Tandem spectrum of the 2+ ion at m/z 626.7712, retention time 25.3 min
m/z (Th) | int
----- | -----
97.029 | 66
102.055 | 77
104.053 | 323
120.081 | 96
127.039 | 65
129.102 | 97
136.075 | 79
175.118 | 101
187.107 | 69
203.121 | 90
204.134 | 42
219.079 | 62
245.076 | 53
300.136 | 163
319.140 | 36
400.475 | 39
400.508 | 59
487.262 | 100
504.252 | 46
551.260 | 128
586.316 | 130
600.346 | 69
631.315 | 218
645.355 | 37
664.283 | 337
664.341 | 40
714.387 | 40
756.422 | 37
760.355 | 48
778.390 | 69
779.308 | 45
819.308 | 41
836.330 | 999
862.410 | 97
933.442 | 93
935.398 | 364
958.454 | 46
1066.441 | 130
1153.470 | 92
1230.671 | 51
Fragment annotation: 104.053 is imm(M), 175.118 is y1, 187.107 is b2, 219.079 is internal SM, 300.136 is b3-H2O, 504.252 is y4, 664.283 is y5, 779.308 is y6, 819.308 is y7-NH3, 836.330 is y7, 935.398 is y8, 1066.441 is y9, 1153.470 is y10
Possible sequences:
  VSMVGDC[Carbamidomethyl]NSQR, probability 99%
Backbone bonds with an ion: 8 of 10; Precursor neutral mass: 1251.528 Da

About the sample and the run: The sample under study is from Schistosoma mansoni. Recorded for this sample: material: esophageal fragment of adult worm; time: adult, 45 days after mouse infection. Cleaved with trypsin. Analysis was carried out on Q Exactive HF.